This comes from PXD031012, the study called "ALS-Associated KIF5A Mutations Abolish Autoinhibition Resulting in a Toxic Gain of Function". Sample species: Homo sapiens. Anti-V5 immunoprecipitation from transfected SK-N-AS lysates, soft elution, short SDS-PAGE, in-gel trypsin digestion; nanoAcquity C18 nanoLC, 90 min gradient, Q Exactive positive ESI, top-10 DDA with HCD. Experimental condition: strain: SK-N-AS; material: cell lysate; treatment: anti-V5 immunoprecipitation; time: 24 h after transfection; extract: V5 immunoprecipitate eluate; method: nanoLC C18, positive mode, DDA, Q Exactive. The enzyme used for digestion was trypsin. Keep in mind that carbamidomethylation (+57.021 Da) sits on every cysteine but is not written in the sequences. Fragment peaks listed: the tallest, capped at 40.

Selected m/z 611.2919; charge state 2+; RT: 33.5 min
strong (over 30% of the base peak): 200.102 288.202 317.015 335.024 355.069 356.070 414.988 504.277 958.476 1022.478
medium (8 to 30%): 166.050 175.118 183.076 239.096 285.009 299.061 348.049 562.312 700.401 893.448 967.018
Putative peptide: AQEEM[+15.9949]ISELR
Match confidence: confident
Modified residues: oxidation on M5; Formula: C49H84N14O20S; Theoretical neutral mass: 1220.5707 Da; Error: -1.2 ppm; Matched intensity: 43%; Source protein: Citron Rho-interacting kinase (CIT, O14578); Residues: 804-813; Organism: Homo sapiens
Marked peaks: y8-CH4SO (958.476); b2 (200.102); y8 (1022.478); y2 (288.202); y4 (504.277); b2-NH3 (183.076); y6-CH4SO (700.401); y1 (175.118)